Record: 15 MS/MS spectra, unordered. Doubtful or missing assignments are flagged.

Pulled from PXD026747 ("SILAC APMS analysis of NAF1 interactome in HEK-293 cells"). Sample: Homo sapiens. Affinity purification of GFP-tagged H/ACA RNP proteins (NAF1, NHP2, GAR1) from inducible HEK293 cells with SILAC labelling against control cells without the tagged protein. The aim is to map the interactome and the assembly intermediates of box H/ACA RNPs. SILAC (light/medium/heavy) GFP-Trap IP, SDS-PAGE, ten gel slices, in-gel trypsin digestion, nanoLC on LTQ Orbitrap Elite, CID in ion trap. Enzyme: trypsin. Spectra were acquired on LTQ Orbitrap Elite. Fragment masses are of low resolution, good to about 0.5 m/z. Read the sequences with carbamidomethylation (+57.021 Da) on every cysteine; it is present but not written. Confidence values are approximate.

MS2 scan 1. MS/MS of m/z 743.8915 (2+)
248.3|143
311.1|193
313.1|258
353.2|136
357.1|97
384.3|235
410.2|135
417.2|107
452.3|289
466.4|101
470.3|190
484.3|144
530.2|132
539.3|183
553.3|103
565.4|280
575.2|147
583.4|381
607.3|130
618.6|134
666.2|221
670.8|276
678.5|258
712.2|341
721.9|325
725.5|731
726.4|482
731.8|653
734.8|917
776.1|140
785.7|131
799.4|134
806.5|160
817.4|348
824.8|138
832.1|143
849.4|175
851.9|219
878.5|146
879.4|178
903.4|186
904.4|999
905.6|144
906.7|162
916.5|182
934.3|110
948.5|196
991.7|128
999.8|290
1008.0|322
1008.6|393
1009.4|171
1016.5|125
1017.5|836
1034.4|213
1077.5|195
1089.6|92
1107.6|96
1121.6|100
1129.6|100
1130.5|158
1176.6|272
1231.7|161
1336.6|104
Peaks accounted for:
y2 311.1
y3 410.2
y4 539.3
y6 817.4
y7 904.4
y8 1017.5
y9 1130.5
y10 1231.7
b4 357.1
b5 470.3
b6 583.4
b9 948.5
b10 1077.5
b11 1176.6
b12 1336.6
y6-H2O 799.4
b5-H2O 452.3
b6-H2O 565.4
p-H2O²⁺ 734.8
Proposed sequence: GVVTLLSDYEVCK(+4) [0.99]
Formula: C65H103[2H]4N15O22S
Precursor mass error: -0.2 ppm
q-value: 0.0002
Protein match: mRNA turnover protein 4 homolog (MRTO4, Q9UKD2)
Protein positions: 165-177
Residues whose order the peaks leave open: G1-V3, D8-Y9

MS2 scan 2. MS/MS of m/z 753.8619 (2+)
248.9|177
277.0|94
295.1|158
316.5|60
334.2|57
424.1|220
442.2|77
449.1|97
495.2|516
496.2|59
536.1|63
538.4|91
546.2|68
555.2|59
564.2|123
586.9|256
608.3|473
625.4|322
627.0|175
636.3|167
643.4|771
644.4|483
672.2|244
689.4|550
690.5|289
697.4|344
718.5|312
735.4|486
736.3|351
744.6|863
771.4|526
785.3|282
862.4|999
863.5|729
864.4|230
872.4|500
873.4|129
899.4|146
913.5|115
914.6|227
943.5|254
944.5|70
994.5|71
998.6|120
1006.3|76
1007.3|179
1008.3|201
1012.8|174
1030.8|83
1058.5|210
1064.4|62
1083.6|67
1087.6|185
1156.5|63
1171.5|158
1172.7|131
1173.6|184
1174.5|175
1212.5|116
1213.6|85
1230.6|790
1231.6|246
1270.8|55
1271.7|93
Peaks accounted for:
y3 295.1
y4 424.1
y5 495.2
y6 608.3
y7 771.4
y8 872.4
y9 943.5
y10 1058.5
y11 1173.6
y12 1230.6
y13²⁺ 697.4
b3 334.2
b4 449.1
b5 564.2
b8 899.4
b10 1083.6
b11 1212.5
y11-NH3 1156.5
b5-H2O 546.2
b9-H2O 994.5
a5 536.1
p-H2O²⁺ 744.6
y5 M+1 496.2
y8 M+1 873.4
y9 M+1 944.5
y12 M+1 1231.6
Proposed sequence: LYGDDATYLAEGGR(+6) [0.99]
Formula: C59[13C]6H97N17O24
Precursor mass error: -0.1 ppm
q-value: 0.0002
Protein match: Rho guanine nucleotide exchange factor TIAM1 (TIAM1, Q13009)
Protein positions: 134-147
Residues whose order the peaks leave open: G12-R14

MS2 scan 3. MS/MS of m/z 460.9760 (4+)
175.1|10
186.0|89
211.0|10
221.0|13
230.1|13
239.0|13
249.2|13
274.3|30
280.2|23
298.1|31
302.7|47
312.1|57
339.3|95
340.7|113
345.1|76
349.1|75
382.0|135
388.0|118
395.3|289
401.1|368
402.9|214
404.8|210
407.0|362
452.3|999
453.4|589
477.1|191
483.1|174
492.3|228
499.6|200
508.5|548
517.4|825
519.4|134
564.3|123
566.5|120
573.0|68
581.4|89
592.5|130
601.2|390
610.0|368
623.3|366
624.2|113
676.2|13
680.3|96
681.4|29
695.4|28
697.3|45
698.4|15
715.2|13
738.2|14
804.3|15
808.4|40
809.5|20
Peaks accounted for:
y3 349.1
y7²⁺ 402.9
y8³⁺ 302.7
y9²⁺ 517.4
y10²⁺ 581.4
y10³⁺ 388.0
y11²⁺ 610.0
y11³⁺ 407.0
y13³⁺ 483.1
b2 280.2
b3 395.3
b4 492.3
b5 623.3
b5²⁺ 312.1
b6 680.3
b6²⁺ 340.7
b7 808.4
b7²⁺ 404.8
b9²⁺ 519.4
b5 M+1 624.2
b6 M+1 681.4
b7 M+1 809.5
Proposed sequence: K(+4)FDPMGQQTCSAHPAR(+6) [0.99]
Formula: C70[13C]6H115[2H]4N25O24S2
Precursor mass error: -0.3 ppm
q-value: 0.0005
Protein match: H/ACA ribonucleoprotein complex subunit 3 (NOP10, Q9NPE3)
Protein positions: 19-34
Residues whose order the peaks leave open: K1-F2, C10-H13, P14-R16

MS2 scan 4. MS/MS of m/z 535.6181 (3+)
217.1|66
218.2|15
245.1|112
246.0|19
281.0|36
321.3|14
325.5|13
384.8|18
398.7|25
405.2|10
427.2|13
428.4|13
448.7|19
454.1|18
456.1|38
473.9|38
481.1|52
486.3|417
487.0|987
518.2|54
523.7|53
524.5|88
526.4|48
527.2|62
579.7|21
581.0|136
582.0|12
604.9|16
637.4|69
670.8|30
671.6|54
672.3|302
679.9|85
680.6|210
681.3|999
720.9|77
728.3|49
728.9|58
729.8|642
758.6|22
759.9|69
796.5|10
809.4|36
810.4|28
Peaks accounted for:
y7 809.4
y8²⁺ 473.9
y9²⁺ 524.5
y10²⁺ 581.0
y11²⁺ 637.4
y12²⁺ 681.3
y13²⁺ 729.8
y13³⁺ 487.0
b2 245.1
b7 796.5
b7²⁺ 398.7
a2 217.1
Proposed sequence: FPSLLTHNENMVAK(+4) [0.99]
Formula: C71H109[2H]4N19O21S
Precursor mass error: -0.3 ppm
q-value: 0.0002
Protein match: Large ribosomal subunit protein uL1 (RPL10A, P62906)
Protein positions: 134-147
Residues whose order the peaks leave open: N8-K14

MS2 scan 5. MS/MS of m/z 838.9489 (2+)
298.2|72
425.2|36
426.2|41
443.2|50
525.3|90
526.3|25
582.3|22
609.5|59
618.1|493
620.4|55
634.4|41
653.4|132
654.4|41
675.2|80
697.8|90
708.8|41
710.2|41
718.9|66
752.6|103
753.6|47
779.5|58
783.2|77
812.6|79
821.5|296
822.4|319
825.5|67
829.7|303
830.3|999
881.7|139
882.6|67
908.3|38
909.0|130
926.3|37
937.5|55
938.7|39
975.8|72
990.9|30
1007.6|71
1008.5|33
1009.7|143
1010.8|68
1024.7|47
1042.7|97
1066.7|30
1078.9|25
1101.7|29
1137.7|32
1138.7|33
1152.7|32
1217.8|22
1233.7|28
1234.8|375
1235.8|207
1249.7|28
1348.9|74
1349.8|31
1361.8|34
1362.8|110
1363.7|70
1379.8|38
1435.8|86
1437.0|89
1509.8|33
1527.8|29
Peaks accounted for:
y2 298.2
y4 525.3
y5 653.4
y6 752.6
y7 881.7
y8 1009.7
y9 1137.7
y10 1234.8
y10²⁺ 618.1
y11 1348.9
y11²⁺ 675.2
y12 1435.8
b4 443.2
b9 1024.7
b10 1152.7
b12 1379.8
y10-NH3 1217.8
b4-H2O 425.2
b4-NH3 426.2
b7-NH3 779.5
b9-NH3 1007.6
b11-NH3 1249.7
b12-H2O 1361.8
b12-NH3 1362.8
b13-NH3 1509.8
p-H2O²⁺ 830.3
y4 M+1 526.3
y5 M+1 654.4
y6 M+1 753.6
y7 M+1 882.6
b9-NH3 M+1 1008.5
y8 M+1 1010.8
y10 M+1 1235.8
y11 M+1 1349.8
b12-NH3 M+1 1363.7
y12 M+1 1437.0
Proposed sequence: QLSNPQQEVQNIFK(+4) [0.99]
Formula: C73H113[2H]4N21O24
Precursor mass error: +0.1 ppm
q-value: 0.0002
Protein match: AP-2 complex subunit alpha-2 (AP2A2, O94973)
Protein positions: 843-856
Residues whose order the peaks leave open: Q1-L2, N11-I12, F13-K14

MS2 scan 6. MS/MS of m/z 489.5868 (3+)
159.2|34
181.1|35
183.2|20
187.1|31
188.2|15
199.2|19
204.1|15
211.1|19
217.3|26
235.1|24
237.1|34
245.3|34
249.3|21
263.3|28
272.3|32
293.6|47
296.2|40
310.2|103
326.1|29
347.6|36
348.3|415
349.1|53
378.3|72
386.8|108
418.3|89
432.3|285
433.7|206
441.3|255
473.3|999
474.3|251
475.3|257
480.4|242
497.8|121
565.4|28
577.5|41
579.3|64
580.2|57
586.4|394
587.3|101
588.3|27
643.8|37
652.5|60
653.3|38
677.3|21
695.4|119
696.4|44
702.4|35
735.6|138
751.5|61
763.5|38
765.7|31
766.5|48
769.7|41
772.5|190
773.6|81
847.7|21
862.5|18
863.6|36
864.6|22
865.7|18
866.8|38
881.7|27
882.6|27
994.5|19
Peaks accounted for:
y1 181.1
y2 310.2
y3 473.3
y4 586.4
y5 772.5
y5²⁺ 386.8
y9²⁺ 652.5
b2 296.2
b3²⁺ 217.3
b5 695.4
b5²⁺ 348.3
b6²⁺ 441.3
b7 994.5
b7²⁺ 497.8
b8²⁺ 579.3
b5-H2O 677.3
b6-H2O²⁺ 432.3
imm. W 159.2
y3 M+1 474.3
y4 M+1 587.3
b5 M+1 696.4
y5 M+1 773.6
Proposed sequence: YK(+4)HFDWLYER(+6) [0.99]
Formula: C65[13C]6H89[2H]4N17O17
Precursor mass error: -0.1 ppm
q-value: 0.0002
Protein match: Sorting nexin-9 (SNX9, Q9Y5X1)
Protein positions: 287-296
Residues whose order the peaks leave open: F4-D5

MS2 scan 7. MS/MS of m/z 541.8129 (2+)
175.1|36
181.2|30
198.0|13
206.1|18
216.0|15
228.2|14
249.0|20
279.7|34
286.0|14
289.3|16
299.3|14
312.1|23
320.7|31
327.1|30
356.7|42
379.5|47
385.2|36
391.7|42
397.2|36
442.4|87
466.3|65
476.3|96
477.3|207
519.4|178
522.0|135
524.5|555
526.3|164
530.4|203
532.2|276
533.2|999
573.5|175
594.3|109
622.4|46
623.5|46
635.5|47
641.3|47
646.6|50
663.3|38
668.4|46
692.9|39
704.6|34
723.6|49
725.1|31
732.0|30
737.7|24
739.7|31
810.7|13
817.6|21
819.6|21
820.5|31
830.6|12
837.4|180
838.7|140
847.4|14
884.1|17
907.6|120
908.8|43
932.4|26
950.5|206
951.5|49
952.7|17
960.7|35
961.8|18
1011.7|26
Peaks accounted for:
y1 181.2
y4 466.3
y5 594.3
y7 837.4
y8 950.5
y8-H2O 932.4
b2-H2O 228.2
p-H2O²⁺ 533.2
y8 M+1 951.5
Proposed sequence: K(+4)LNEQSPTR(+6) [0.99]
Formula: C38[13C]6H73[2H]4N15O16
Precursor mass error: -1.2 ppm
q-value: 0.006
Protein match: Vesicle-trafficking protein SEC22b (SEC22B, O75396)
Protein positions: 43-51
Residues whose order the peaks leave open: N3-E4, S6-T8

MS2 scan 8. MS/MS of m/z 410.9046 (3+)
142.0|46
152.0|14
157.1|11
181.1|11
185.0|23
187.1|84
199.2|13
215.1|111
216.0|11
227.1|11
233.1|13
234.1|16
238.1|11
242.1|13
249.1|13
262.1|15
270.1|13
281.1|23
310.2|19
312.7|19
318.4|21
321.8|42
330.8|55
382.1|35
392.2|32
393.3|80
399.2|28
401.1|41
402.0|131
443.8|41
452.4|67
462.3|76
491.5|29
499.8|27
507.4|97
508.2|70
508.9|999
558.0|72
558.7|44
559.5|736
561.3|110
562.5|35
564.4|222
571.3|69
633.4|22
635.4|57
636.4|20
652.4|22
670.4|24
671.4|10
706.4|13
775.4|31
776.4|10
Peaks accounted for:
y4 462.3
y5 561.3
y5²⁺ 281.1
y6²⁺ 330.8
y7 775.4
y8²⁺ 452.4
y9²⁺ 508.9
y10²⁺ 559.5
b2 215.1
b5 571.3
b6 670.4
y9-H2O²⁺ 499.8
a2 187.1
y5 M+1 562.5
b6 M+1 671.4
y7 M+1 776.4
Proposed sequence: ITLQDVVSHSK(+4) [0.99]
Formula: C53H87[2H]4N15O18
Precursor mass error: +0.2 ppm
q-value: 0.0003
Protein match: Ras GTPase-activating-like protein IQGAP1 (IQGAP1, P46940)
Protein positions: 925-935
Residues whose order the peaks leave open: S8-K11

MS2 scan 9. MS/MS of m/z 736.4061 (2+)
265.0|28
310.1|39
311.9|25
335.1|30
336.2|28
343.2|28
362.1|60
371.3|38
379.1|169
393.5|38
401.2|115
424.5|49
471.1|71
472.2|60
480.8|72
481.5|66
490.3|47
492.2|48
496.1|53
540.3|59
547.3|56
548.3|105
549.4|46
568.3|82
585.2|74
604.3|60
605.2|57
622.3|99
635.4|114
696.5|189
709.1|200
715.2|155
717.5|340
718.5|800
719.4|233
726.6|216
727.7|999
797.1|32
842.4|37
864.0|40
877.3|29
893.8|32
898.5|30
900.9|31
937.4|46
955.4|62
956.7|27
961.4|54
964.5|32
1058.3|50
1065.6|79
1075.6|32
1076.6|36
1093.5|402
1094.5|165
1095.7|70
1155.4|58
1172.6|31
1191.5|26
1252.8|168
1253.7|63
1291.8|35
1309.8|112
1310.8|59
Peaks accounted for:
y3 379.1
y9 961.4
y9²⁺ 481.5
y12 1252.8
y13 1309.8
b10 964.5
b11 1093.5
y4-H2O 490.3
b11-H2O 1075.6
b11-NH3 1076.6
b12-H2O 1172.6
a11 1065.6
p-H2O²⁺ 727.7
b11 M+1 1094.5
y12 M+1 1253.7
y13 M+1 1310.8
Proposed sequence: R(+6)GPPPPPTASEPTR(+6) [0.99]
Formula: C51[13C]12H102N20O20
Precursor mass error: -0.4 ppm
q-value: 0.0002
Protein match: Transcription elongation regulator 1 (TCERG1, O14776)
Protein positions: 1081-1094
Residues whose order the peaks leave open: P6-S10, P12-R14

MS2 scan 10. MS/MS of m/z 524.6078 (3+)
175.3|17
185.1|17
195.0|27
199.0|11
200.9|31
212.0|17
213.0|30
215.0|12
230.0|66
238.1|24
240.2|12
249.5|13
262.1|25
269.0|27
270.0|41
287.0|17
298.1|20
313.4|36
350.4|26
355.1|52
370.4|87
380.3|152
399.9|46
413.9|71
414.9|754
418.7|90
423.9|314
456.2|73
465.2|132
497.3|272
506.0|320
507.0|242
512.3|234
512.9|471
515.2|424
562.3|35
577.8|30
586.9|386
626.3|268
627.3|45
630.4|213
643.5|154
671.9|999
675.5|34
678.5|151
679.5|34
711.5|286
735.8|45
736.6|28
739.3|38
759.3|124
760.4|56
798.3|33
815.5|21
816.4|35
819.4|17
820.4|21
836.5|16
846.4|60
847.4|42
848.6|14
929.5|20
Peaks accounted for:
y4 497.3
y5 626.3
y6 739.3
y6²⁺ 370.4
y7²⁺ 413.9
y9²⁺ 506.0
y10²⁺ 586.9
y11²⁺ 643.5
y12²⁺ 671.9
b2 230.0
b5 562.3
b13²⁺ 711.5
b2-NH3 213.0
b3-H2O 269.0
b3-NH3 270.0
b8-H2O 815.5
b9-NH3²⁺ or b9-H2O²⁺ 465.2
y5 M+1 627.3
Proposed sequence: DNGIR(+6)PSSLEQM(ox)AK(+4) [0.99]
Formula: C57[13C]6H104[2H]4N20O24S
Precursor mass error: -0.2 ppm
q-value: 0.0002
Protein match: Trifunctional enzyme subunit beta, mitochondrial (HADHB, P55084)
Protein positions: 278-291
Residues whose order the peaks leave open: D1-N2, P6-S7, Q11-A13

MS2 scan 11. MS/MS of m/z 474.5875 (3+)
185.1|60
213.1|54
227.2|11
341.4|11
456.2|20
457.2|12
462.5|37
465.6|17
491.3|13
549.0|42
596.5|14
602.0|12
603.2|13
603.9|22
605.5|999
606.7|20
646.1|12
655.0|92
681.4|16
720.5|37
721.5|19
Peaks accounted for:
y9²⁺ 549.0
y10²⁺ 605.5
y11²⁺ 655.0
b2 213.1
a2 185.1
Proposed sequence: IVLDNSVFSEHR(+6) [0.90]
Formula: C56[13C]6H98N18O20
Precursor mass error: +0.0 ppm
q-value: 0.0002
Residues whose order the peaks leave open: D4-R12

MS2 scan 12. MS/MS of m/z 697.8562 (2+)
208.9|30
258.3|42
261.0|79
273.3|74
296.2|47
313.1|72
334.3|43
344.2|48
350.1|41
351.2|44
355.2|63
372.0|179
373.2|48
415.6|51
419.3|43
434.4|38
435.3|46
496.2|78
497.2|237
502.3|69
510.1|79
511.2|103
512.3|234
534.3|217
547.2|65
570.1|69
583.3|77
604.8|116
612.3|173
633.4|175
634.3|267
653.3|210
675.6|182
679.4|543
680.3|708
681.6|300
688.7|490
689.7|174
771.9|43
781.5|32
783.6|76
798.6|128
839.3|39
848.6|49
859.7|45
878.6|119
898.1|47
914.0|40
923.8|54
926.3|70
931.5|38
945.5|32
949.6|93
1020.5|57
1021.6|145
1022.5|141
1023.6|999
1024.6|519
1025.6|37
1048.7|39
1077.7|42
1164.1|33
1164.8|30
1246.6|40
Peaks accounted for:
y5 511.2
y6 612.3
y8 798.6
y10 1023.6
y10²⁺ 512.3
y12²⁺ 604.8
b4 372.0
b4-NH3 355.2
a4 344.2
p-H2O²⁺ 688.7
y10 M+1 1024.6
Proposed sequence: VSGQPQSVTASSDK(+4) [0.75]

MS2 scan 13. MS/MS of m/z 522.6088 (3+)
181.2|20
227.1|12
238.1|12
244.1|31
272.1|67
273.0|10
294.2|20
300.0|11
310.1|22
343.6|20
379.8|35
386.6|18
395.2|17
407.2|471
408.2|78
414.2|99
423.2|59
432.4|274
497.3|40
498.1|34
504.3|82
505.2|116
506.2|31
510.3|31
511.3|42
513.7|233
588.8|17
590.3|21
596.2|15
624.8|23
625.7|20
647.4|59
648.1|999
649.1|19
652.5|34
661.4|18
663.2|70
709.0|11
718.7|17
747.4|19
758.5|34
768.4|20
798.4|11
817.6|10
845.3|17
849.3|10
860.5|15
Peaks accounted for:
y1 181.2
y7²⁺ 407.2
y12²⁺ 648.1
y12³⁺ 432.4
b3 272.1
b13²⁺ 624.8
y11-H2O²⁺ 590.3
a3 244.1
Proposed sequence: DGVPEGAQLQGPVHR(+6) [0.30]

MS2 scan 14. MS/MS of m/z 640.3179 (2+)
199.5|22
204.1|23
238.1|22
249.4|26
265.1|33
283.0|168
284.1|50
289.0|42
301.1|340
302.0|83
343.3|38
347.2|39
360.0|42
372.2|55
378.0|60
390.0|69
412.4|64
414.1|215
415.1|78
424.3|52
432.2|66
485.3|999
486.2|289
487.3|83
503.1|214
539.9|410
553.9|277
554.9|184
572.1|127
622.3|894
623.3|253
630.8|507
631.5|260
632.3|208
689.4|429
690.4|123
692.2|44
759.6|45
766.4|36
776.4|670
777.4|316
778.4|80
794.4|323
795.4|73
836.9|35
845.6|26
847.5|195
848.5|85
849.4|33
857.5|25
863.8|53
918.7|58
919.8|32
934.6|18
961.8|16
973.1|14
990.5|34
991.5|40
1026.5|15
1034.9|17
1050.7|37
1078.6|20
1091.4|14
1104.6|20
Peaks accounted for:
y2 238.1
y7 777.4
b4 432.2
b5 503.1
b3-H2O 301.1
b4-H2O 414.1
b5-H2O 485.3
b6-H2O 572.1
p-H2O²⁺ 631.5
p-NH3²⁺ 632.3
y7 M+1 778.4
Proposed sequence: GM(ox)NLASFFSASK(+4) [0.40]

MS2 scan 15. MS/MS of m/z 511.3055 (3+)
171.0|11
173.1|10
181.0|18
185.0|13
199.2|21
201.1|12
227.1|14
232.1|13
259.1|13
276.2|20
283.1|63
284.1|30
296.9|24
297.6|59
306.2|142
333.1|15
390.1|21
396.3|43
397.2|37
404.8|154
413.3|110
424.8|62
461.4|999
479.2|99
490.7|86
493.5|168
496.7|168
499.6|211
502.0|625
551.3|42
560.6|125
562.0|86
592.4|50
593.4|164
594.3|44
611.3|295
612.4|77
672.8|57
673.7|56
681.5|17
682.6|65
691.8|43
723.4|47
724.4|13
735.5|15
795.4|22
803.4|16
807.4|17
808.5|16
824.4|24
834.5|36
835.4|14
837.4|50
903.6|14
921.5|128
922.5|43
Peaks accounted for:
y4 479.2
y5 592.4
y6 723.4
y7 824.4
y8 921.5
y8²⁺ 461.4
y10²⁺ 560.6
b2 276.2
b3 413.3
b5 611.3
b5²⁺ 306.2
y10-H2O²⁺ 551.3
b5-H2O 593.4
b10-H2O²⁺ 562.0
b5 M+1 612.4
y6 M+1 724.4
Proposed sequence: LR(+6)HPTPTMLSIQK(+4) [0.99]
Formula: C61[13C]6H112[2H]4N20O18S
Precursor mass error: -0.2 ppm
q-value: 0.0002
Protein match: Transcription elongation regulator 1 (TCERG1, O14776)
Protein positions: 587-599
Residues whose order the peaks leave open: L1-R2, P4-T5, S10-K13